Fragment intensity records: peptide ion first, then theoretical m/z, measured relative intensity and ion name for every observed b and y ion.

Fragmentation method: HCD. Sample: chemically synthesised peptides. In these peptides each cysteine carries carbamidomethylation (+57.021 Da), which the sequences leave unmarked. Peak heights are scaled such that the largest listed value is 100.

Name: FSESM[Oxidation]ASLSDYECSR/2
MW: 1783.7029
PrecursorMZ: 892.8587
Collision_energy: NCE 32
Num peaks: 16
175.1190 9 y1
235.1077 14 b2
262.1510 10 y2
364.1503 4 b3
422.1816 20 y3
451.1823 6 b4
551.2242 17 y4
669.2549 5 b6
714.2875 48 y5
829.3145 25 y6
916.3465 100 y7
1029.4305 56 y8
1116.4626 89 y9
1187.4998 77 y10
1334.5352 11 y11
1421.5671 14 y12

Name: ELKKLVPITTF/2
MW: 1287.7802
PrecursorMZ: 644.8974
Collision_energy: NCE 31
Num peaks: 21
166.0863 33 y1
243.1339 7 b2
267.1339 100 y2
368.1816 26 y3
371.2289 3 b3
461.3102 4 b8++
499.3239 6 b4
511.8340 11 b9++
523.8340 2 y9++
562.3579 15 b10++
578.3184 60 y5
580.3761 5 y10++
612.4079 13 b5
677.3868 6 y6
711.4763 64 b6
808.5291 2 b7
918.5659 5 y8
921.6132 30 b8
1022.6608 26 b9
1046.6609 5 y9
1123.7085 4 b10

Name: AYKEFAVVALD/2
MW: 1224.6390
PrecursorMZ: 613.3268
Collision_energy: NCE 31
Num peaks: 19
134.0448 4 y1
235.1077 2 b2
247.1288 59 y2
318.1660 8 y3
355.6790 2 b6++
363.2027 2 b3
405.2133 15 b7++
417.2344 6 y4
454.7475 14 b8++
490.2660 3 b9++
492.2453 6 b4
516.3028 2 y5
639.3137 9 b5
710.3508 26 b6
809.4192 100 b7
863.4509 3 y8
908.4876 40 b8
979.5247 48 b9
991.5459 2 y9

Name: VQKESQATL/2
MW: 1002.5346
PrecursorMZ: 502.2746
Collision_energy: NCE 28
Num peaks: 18
132.1019 31 y1
228.1343 63 b2
233.1496 86 y2
304.1867 5 y3
350.6848 7 b6++
356.2292 3 b3
386.2034 19 b7++
432.2453 2 y4
436.7273 26 b8++
452.7404 5 y8++
485.2718 13 b4
572.3038 6 b5
648.3199 2 y6
700.3624 18 b6
771.3995 50 b7
776.4149 100 y7
872.4472 18 b8
904.4734 26 y8

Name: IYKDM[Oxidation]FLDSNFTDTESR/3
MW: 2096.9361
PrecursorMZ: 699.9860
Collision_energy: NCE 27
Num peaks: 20
262.1510 7 y2
277.1547 6 b2
407.6938 4 b6++
428.1958 8 y7++
492.2412 29 y4
521.7493 16 b8++
607.2682 67 y5
622.2868 6 b10++
695.8210 16 b11++
708.3159 100 y6
814.3804 17 b6
855.3843 47 y7
911.4016 18 y15++
927.4645 22 b7
969.4272 7 y8
992.9333 18 y16++
1042.4915 8 b8
1056.4592 6 y9
1171.4862 14 y10
1243.5664 8 b10

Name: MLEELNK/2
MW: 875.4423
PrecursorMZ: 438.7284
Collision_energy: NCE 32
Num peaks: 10
147.1128 13 y1
245.1318 24 b2
261.1557 66 y2
374.1744 5 b3
374.2398 37 y3
503.2170 1 b4
503.2824 30 y4
616.3011 1 b5
632.3250 100 y5
745.4091 71 y6

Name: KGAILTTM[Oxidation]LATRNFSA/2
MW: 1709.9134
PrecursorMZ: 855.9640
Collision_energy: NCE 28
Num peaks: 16
257.1608 29 b3
370.2449 100 b4
483.3289 86 b5
584.3766 29 b6
594.2994 29 y5
637.3685 14 b12++
694.3900 43 b13++
695.3471 29 y6
766.3842 71 y7
767.9241 86 b14++
811.4402 86 b15++
879.4683 43 y8
1026.5037 29 y9
1127.5514 57 y10
1228.5990 100 y11
1341.6831 57 y12